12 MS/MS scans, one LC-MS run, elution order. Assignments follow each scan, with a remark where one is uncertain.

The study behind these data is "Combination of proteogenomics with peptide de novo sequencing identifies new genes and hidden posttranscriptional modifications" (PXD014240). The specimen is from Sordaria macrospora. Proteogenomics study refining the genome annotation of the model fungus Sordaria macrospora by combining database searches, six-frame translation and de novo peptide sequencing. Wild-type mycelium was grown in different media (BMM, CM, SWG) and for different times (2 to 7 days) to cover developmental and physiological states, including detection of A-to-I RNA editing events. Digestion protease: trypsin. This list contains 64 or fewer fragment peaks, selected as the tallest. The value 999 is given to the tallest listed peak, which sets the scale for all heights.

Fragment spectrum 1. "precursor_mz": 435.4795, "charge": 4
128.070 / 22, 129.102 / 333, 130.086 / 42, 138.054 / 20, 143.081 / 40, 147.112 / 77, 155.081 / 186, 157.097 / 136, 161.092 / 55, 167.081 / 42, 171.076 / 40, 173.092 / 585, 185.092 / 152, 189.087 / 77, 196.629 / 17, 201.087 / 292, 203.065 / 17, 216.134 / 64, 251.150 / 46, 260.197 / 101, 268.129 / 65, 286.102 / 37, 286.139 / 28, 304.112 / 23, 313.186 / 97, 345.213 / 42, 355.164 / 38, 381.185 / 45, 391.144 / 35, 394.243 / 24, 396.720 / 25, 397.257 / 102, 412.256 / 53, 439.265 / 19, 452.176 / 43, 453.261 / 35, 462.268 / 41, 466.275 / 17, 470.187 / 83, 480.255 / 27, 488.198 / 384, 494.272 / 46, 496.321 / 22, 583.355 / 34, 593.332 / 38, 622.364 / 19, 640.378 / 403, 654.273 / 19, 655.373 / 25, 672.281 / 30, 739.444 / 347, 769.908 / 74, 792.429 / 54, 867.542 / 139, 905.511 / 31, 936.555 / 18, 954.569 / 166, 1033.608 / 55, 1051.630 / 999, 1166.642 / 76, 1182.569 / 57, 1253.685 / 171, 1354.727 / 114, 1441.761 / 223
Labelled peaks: y10 (1051.630) | a2 (173.092) | y6 (640.378) | internal-PSTSD (488.198) | y7 (739.444) | y1-H2O (129.102) | b2 (201.087) | y14 (1441.761) | y12 (1253.685) | y9 (954.569) | internal-PS (185.092) | y8 (867.542) | internal-VG (157.097) | y13 (1354.727) | y3 (397.257) | y2 (260.197) | internal-PSK (313.186) | y1 (147.112) | internal-ST (189.087) | y11 (1166.642) | y15++ (769.908) | internal-PST-H2O (268.129) | internal-SK (216.134) | internal-ST-CO (161.092) | y10-H2O (1033.608) | internal-PSKV (412.256) | internal-HL (251.150) | internal-GSVH (381.185) | internal-PS-H2O (167.081) | y1-NH3 (130.086) | internal-ST-H2O (171.076) | internal-TSD-H2O (286.102) | internal-STSD (391.144) | y5 (583.355) | internal-PST (286.139) | internal-TSD (304.112) | y4 (496.321) | y6-H2O (622.364) | y9-H2O (936.555) | internal-SD (203.065)
Interpretation: AEPSTSDPSKVGSVHLK
Confidence: 99%
Formula: C74H123N21O27 | Taxon: Sordaria macrospora

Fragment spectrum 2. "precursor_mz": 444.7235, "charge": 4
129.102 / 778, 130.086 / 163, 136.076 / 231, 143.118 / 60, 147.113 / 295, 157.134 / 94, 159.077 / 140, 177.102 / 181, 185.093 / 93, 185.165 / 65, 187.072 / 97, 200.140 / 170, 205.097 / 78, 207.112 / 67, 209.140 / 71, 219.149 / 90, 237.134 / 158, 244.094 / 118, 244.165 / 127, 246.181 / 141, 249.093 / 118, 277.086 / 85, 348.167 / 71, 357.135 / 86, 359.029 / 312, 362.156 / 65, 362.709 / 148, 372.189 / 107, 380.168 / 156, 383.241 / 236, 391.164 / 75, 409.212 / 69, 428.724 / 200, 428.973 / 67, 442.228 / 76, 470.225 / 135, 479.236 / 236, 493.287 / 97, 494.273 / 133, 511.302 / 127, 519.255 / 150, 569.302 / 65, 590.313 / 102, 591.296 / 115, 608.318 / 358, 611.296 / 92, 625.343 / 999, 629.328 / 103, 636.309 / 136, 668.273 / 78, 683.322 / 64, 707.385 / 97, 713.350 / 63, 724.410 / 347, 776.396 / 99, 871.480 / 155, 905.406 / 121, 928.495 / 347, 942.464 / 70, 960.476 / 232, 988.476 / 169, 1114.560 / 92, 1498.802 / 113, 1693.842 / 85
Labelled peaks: y5 (625.343) | y1-H2O (129.102) | y5-NH3 (608.318) | y6 (724.410) | y8 (928.495) | y1 (147.113) | y3 (383.241) | internal-VNQH (479.236) | prec-CH4SO++++ (428.724) | internal-GF-CO (177.102) | b10-CH4SO (988.476) | y1-NH3 (130.086) | internal-HV (237.134) | b7-H2O++ (380.168) | y7 (871.480) | y6++ (362.709) | y2 (246.181) | internal-DA-CO (159.077) | b5-CH4SO (470.225) | y4-NH3 (494.273) | y4 (511.302) | b9 (905.406) | internal-DAG (244.094) | a2 (249.093) | y10+++ (372.189) | y6-NH3 (707.385) | y4-H2O (493.287) | internal-DA (187.072) | y10 (1114.560) | b2 (277.086) | internal-GF (205.097) | internal-DAGF (391.164) | internal-HV-CO (209.140) | prec-CH4SO++++ isotope (428.973) | b7-CH4SO (713.350)
Interpretation: M(+15.99)ESGIKDAGFVNQHVK
Confidence: 99%
Formula: C76H122N22O25S | Taxon: Sordaria macrospora

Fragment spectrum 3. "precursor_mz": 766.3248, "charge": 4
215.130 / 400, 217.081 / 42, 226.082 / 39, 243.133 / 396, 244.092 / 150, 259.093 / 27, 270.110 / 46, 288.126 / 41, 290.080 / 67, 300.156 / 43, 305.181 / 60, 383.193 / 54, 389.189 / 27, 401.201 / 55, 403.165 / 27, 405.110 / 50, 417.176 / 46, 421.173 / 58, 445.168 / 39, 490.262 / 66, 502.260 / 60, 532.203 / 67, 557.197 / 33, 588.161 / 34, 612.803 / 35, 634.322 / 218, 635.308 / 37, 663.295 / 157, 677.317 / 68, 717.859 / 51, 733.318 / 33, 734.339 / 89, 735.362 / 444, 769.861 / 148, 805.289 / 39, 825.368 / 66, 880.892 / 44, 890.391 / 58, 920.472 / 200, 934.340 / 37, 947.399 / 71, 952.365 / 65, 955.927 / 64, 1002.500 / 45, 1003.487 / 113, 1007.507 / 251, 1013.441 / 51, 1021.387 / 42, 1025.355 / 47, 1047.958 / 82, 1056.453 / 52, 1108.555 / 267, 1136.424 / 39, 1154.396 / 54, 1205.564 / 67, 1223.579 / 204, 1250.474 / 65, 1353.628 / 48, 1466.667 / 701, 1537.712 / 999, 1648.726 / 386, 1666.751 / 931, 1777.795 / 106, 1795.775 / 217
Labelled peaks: y16 (1537.712) | y17 (1666.751) | y15 (1466.667) | y8 (735.362) | b2 (243.133) | y17-H2O (1648.726) | y12 (1108.555) | y11 (1007.507) | y7 (634.322) | y18 (1795.775) | y13 (1223.579) | y10 (920.472) | b6 (663.295) | internal-NE (244.092) | y18-H2O (1777.795) | y13-H2O (1205.564) | internal-C(+57.02)E (290.080) | y5 (490.262) | y17-NH3++ (825.368) | b11-NH3 (1250.474) | b8 (952.365) | y3 (305.181) | internal-GTFD (421.173) | b4 (401.201) | b4-H2O (383.193) | b3 (300.156) | internal-ES (217.081) | b9-H2O (1021.387) | internal-ESNN (445.168) | b10-NH3 (1136.424) | internal-NE-H2O (226.082) | internal-EE (259.093)
Interpretation: IEGTFDC(+57.02)ESNNEEANEDTSGKTGSGQGTK
Confidence: 99%
Formula: C120H188N36O56S | Taxon: Sordaria macrospora

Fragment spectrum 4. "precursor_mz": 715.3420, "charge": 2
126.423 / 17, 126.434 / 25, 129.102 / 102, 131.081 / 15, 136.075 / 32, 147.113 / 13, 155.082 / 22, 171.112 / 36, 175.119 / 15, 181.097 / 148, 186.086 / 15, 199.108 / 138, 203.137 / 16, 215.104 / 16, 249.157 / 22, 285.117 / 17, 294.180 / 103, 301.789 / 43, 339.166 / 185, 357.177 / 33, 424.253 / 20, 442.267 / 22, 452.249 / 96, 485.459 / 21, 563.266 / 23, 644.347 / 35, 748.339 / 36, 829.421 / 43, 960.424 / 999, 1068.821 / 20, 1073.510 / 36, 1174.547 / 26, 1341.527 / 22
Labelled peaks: y9 (960.424) | b4-H2O (339.166) | internal-PT-H2O (181.097) | internal-PT (199.108) | y1-H2O (129.102) | b5-H2O (452.249) | y7 (748.339) | internal-PT-CO (171.112) | y10 (1073.510) | b4 (357.177) | y11 (1174.547) | y5 (563.266) | a2 (131.081) | internal-NA (186.086) | y1 (147.113)
Interpretation: ASPTIPDNASEEAK
Confidence: 90%
Formula: C59H96N16O25 | Taxon: Sordaria macrospora

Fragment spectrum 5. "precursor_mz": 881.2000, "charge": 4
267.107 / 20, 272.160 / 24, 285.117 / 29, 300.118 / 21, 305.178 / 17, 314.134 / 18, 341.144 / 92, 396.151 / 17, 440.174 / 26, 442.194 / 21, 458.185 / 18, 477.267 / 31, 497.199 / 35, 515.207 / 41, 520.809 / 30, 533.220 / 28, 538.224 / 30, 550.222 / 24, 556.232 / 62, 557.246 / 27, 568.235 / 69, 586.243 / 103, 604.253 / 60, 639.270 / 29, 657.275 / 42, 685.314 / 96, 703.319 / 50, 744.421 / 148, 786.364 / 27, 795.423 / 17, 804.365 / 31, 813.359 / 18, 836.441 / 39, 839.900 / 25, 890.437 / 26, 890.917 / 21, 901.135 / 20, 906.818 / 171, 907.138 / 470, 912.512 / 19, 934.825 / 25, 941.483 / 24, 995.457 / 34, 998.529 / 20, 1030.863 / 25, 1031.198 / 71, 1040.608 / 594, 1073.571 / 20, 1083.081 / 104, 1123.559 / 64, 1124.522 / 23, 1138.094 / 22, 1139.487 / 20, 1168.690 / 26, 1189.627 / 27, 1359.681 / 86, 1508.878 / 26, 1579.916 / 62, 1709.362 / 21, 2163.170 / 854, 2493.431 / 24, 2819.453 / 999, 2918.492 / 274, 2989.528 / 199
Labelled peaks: y29 (2819.453) | y23 (2163.170) | y11 (1040.608) | y30 (2918.492) | y31 (2989.528) | y28+++ (906.818) | y8 (744.421) | b7-H2O (586.243) | b8-H2O (685.314) | internal-PDQ (341.144) | y28++ (1359.681) | y32+++ isotope (1031.198) | internal-PDQSQ (556.232) | y17 (1579.916) | b7 (604.253) | b8 (703.319) | b6-H2O (515.207) | b9 (804.365) | y5 (477.267) | y11++ (520.809) | b4-H2O (285.117) | b6 (533.220) | y25++ (1189.627) | b9-H2O (786.364) | y12 (1168.690) | y16 (1508.878) | y32+++ (1030.863) | internal-TAV (272.160) | y23-NH3++ (1073.571) | internal-TPD (314.134) | y3 (305.178)
Interpretation: GASSETAVTPDQSQPAGDKDAGPSVKPAKPAVTASAK
Confidence: 90%
Formula: C148H245N43O56 | Taxon: Sordaria macrospora

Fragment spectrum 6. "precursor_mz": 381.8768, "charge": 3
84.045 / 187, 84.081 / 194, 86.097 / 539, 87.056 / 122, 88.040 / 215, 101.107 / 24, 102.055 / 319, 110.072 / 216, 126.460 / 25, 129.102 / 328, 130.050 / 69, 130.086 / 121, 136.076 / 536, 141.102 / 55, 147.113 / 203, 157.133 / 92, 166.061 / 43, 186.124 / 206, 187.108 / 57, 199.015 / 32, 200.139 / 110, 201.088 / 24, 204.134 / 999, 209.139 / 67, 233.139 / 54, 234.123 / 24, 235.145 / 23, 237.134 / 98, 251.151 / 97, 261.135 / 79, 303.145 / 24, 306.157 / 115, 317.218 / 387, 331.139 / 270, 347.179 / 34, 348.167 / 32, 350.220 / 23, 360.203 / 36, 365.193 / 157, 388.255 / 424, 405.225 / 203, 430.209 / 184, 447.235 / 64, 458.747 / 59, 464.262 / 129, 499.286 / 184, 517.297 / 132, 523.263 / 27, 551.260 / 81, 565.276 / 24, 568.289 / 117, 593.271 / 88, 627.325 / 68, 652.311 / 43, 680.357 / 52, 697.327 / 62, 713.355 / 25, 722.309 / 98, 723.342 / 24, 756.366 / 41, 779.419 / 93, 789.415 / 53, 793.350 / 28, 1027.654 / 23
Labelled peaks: y2 (204.134) | L/I immonium (86.097) | Y immonium (136.076) | y4 (388.255) | y3 (317.218) | y1-H2O (129.102) | E immonium (102.055) | H immonium (110.072) | y2-H2O (186.124) | y1 (147.113) | K-NH3 immonium (84.081) | E-H2O immonium (84.045) | y5-H2O (499.286) | b3 (365.193) | y5 (517.297) | b4 (464.262) | a1 (87.056) | y1-NH3 (130.086) | a2 (200.139) | internal-HV (237.134) | internal-IH (251.151) | b5 (627.325) | internal-HV-CO (209.139) | b4-NH3 (447.235) | y8++ (458.747) | y2-NH3 (187.108) | y6 (680.357) | b6 (756.366) | b3-H2O (347.179) | b3-NH3 (348.167) | internal-EA (201.088) | K immonium (101.107) | internal-IHV (350.220)
Interpretation: NIHVYEAIGK
Confidence: 99%
Formula: C52H82N14O15 | Taxon: Sordaria macrospora

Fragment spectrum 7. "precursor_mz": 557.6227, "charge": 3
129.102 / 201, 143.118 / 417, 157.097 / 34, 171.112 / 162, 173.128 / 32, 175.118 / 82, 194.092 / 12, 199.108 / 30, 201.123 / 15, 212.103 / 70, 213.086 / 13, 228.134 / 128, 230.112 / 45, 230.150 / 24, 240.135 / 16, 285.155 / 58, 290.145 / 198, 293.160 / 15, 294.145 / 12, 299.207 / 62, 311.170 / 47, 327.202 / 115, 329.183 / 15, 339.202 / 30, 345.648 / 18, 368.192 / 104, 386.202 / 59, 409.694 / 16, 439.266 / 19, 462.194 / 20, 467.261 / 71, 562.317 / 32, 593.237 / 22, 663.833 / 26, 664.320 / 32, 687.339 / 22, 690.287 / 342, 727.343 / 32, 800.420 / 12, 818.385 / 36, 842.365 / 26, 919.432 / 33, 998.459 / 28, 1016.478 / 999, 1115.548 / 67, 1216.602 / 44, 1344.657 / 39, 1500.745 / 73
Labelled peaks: y9 (1016.478) | a2 (143.118) | y6 (690.287) | internal-VG-CO (129.102) | y2 (290.145) | b2 (171.112) | b3 (228.134) | b4 (327.202) | y1 (175.118) | y14 (1500.745) | internal-QT-H2O (212.103) | y10 (1115.548) | a4 (299.207) | internal-GVQT (386.202) | internal-GVQ (285.155) | internal-VQT-H2O (311.170) | internal-QT (230.112) | y11 (1216.602) | y12 (1344.657) | y7 (818.385) | internal-VG (157.097) | y8 (919.432) | internal-TV-CO (173.128) | y12-NH3++ (664.320) | internal-PT (199.108) | y12-H2O++ (663.833) | internal-TK (230.150) | y5 (593.237) | y4 (462.194) | y6++ (345.648) | y7++ (409.694) | internal-VQT (329.183) | internal-TV (201.123)
Interpretation: AVGVQTVPTKPMGDDR
Confidence: 99%
Formula: C70H119N21O24S | Taxon: Sordaria macrospora

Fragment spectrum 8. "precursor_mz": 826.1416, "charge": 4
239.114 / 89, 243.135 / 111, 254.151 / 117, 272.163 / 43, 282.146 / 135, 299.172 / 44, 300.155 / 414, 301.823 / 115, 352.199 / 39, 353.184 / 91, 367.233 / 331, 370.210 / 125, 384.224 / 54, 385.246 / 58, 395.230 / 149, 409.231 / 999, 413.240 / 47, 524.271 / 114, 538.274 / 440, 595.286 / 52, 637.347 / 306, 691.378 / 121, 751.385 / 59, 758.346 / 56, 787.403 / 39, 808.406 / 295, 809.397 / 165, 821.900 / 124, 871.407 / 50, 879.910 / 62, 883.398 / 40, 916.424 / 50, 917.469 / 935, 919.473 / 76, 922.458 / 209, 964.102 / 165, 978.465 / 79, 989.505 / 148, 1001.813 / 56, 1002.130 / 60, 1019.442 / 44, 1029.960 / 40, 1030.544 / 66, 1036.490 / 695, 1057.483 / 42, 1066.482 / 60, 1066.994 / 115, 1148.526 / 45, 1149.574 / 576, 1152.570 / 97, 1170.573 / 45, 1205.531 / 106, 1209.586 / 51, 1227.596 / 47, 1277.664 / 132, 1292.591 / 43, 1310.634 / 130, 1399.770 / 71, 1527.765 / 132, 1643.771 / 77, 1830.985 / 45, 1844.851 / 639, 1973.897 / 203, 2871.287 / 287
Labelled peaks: y3 (409.231) | y9 (1036.490) | y16 (1844.851) | y10 (1149.574) | y4 (538.274) | b3 (300.155) | y5 (637.347) | y7 (808.406) | y25-H2O (2871.287) | y8 (922.458) | y17 (1973.897) | b4-H2O (395.230) | b9-H2O (989.505) | b3-H2O (282.146) | y11 (1277.664) | y13 (1527.765) | b12-H2O (1310.634) | y14++ (821.900) | b5-H2O (524.271) | internal-IE (243.135) | b10-H2O (1152.570) | internal-TH (239.114) | y19++ (1066.482) | y6 (751.385) | a4 (385.246) | b11-H2O (1209.586) | b11 (1227.596) | b4 (413.240) | b10 (1170.573) | a3 (272.163) | y19-H2O++ (1057.483) | internal-LTH (352.199)
Interpretation: EGLIELTHNYGTESDDSYKINNGNVEPHR
Confidence: 99%
Formula: C140H213N41O52 | Taxon: Sordaria macrospora

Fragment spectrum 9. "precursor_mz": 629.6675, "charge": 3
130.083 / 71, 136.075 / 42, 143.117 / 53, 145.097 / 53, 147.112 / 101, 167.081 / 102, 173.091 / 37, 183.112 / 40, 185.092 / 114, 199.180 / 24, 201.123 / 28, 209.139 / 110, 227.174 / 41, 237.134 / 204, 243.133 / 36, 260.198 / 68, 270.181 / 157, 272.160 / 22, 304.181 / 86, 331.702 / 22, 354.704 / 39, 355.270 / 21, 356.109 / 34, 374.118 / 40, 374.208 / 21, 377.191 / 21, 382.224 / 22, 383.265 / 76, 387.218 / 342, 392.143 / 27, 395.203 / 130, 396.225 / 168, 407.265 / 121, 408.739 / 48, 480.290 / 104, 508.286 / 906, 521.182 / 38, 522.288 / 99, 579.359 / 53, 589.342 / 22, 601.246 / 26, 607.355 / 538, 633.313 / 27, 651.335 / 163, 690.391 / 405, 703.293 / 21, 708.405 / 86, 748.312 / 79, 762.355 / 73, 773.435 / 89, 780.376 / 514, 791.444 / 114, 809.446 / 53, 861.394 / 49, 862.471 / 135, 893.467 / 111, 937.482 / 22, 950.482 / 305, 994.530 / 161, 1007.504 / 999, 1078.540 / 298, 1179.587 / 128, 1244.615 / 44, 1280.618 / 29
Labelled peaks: y9 (1007.504) | b5 (508.286) | b6 (607.355) | y6 (780.376) | b7-H2O (690.391) | y8 (950.482) | y10 (1078.540) | b2 (237.134) | b8-H2O++ (396.225) | y5 (651.335) | b11 (994.530) | b9-H2O (862.471) | b4 (395.203) | y11 (1179.587) | y3 (407.265) | b8-H2O (791.444) | y7 (893.467) | a2 (209.139) | a5 (480.290) | y1 (147.112) | y4 (522.288) | b6++ (304.181) | b7 (708.405) | y2 (260.198) | b8 (809.446) | a6 (579.359) | internal-TA-CO (145.097) | internal-VT-H2O (183.112) | internal-EED (374.118) | b7++ (354.704) | internal-TA (173.091) | internal-IE (243.133) | internal-EED-H2O (356.109) | internal-VT (201.123) | internal-EDF (392.143) | internal-SAI (272.160) | b6-H2O (589.342) | b4-H2O (377.191)
Interpretation: HVSAIVTTAGGIEEDFIK
Confidence: 99%
Formula: C84H135N21O28 | Taxon: Sordaria macrospora

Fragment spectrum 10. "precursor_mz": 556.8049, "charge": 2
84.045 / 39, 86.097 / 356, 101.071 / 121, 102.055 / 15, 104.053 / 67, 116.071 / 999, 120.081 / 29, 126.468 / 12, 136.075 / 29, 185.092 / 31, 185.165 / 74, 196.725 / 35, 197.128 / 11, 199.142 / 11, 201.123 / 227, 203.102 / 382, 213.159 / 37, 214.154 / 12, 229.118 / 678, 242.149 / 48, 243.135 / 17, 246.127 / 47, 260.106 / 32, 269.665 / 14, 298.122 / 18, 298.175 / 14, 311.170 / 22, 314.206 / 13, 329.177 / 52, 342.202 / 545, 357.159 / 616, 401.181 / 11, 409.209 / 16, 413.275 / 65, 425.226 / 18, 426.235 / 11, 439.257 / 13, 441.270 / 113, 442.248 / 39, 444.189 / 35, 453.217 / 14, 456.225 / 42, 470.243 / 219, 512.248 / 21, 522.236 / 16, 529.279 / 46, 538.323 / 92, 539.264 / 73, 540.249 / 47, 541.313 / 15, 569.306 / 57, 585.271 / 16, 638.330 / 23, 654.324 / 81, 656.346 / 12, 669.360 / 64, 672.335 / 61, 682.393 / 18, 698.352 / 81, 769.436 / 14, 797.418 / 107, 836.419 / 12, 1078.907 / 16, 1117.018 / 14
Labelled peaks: y1 (116.071) | b2 (229.118) | internal-PMQ (357.159) | b3 (342.202) | y2 (203.102) | L/I immonium (86.097) | a2 (201.123) | internal-PMQL (470.243) | Q immonium (101.071) | b4 (441.270) | b7 (797.418) | b5 (538.323) | y6-H2O (654.324) | internal-LV-CO (185.165) | M immonium (104.053) | a4 (413.275) | b6 (669.360) | y6 (672.335) | internal-QL (242.149) | internal-VPMQ (456.225) | E-H2O immonium (84.045) | internal-LV (213.159) | internal-MQ (260.106) | y2-H2O (185.092) | internal-EL (243.135) | E immonium (102.055) | y3-H2O (298.175) | internal-ELVP (439.257) | a3 (314.206) | internal-QL-CO (214.154) | internal-VP (197.128) | y4-H2O (426.235)
Interpretation: VELVPMQLSP
Confidence: 99%
Formula: C50H85N11O15S | Taxon: Sordaria macrospora

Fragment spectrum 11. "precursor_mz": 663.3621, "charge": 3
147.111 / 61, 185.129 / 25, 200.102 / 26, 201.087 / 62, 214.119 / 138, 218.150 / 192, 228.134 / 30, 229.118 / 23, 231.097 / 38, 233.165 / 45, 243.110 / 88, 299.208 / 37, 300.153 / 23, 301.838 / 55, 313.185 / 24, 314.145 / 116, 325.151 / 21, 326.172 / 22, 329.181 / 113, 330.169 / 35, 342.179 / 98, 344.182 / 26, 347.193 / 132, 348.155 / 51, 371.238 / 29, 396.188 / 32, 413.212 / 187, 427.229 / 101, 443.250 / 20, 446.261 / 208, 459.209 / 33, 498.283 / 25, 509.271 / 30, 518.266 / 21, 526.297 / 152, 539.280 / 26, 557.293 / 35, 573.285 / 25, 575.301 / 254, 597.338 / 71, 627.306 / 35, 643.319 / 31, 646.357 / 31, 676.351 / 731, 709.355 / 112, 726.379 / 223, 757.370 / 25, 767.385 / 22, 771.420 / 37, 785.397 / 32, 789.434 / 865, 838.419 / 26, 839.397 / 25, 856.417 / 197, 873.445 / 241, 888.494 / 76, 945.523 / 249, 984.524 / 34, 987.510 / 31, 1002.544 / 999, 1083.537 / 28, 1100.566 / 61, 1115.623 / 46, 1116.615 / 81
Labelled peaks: y10 (1002.544) | y7 (789.434) | y6 (676.351) | y5 (575.301) | y9 (945.523) | b8 (873.445) | b7 (726.379) | y4 (446.261) | b8-NH3 (856.417) | y2 (218.150) | b4 (413.212) | b5 (526.297) | b2 (214.119) | y3 (347.193) | internal-NQA (314.145) | y3-H2O (329.181) | b7-NH3 (709.355) | internal-NQAI (427.229) | b3 (342.179) | internal-NQ (243.110) | y8 (888.494) | b6 (597.338) | internal-AE (201.087) | b11 (1100.566) | y1 (147.111) | internal-AEF (348.155) | y11 (1115.623) | internal-TE (231.097) | y7-H2O (771.420) | y3-NH3 (330.169) | y5-H2O (557.293) | y10-H2O (984.524) | internal-TEVE (459.209) | b4-NH3 (396.188) | internal-LGG (228.134) | b5-NH3 (509.271) | b11-NH3 (1083.537) | internal-QA (200.102) | internal-LTE (344.182) | internal-AI (185.129) | internal-QAI (313.185) | internal-EV (229.118) | internal-VEA (300.153) | internal-LTE-H2O (326.172) | b3-NH3 (325.151) | internal-VLTE (443.250)
Interpretation: VNQAIAEFLGGVLTEVEAK
Confidence: 99%
Formula: C89H146N22O29 | Taxon: Sordaria macrospora

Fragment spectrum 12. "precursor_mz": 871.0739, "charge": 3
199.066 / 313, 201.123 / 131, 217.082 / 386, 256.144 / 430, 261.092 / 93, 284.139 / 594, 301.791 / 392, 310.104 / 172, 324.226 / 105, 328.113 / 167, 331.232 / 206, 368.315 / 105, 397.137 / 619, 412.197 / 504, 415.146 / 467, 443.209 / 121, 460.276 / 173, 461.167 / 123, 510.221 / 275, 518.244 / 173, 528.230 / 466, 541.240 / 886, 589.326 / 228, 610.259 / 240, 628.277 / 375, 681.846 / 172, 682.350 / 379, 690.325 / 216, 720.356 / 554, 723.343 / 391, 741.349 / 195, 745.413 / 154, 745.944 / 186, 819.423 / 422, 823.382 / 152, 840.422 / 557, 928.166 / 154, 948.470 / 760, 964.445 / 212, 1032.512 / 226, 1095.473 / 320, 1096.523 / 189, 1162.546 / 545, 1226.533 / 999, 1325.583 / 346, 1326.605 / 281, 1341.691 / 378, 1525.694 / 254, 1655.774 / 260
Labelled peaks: y10 (1226.533) | internal-PWQE (541.240) | y8 (948.470) | y6 (720.356) | y10-CH4SO (1162.546) | internal-PWQ (412.197) | b4-H2O (415.146) | b5-H2O (528.230) | y7 (819.423) | b2 (217.082) | y5 (589.326) | y3 (331.232) | y4 (460.276) | b3-H2O (328.113) | internal-MEEA (461.167)
Interpretation: ESESLPWQESLVMM(+15.99)EVMEEALK
Confidence: 45%
Not ruled out: ESESLPWQESLVM(+15.99)MEVMEEALK (confidence 45%)
Taxon: Sordaria macrospora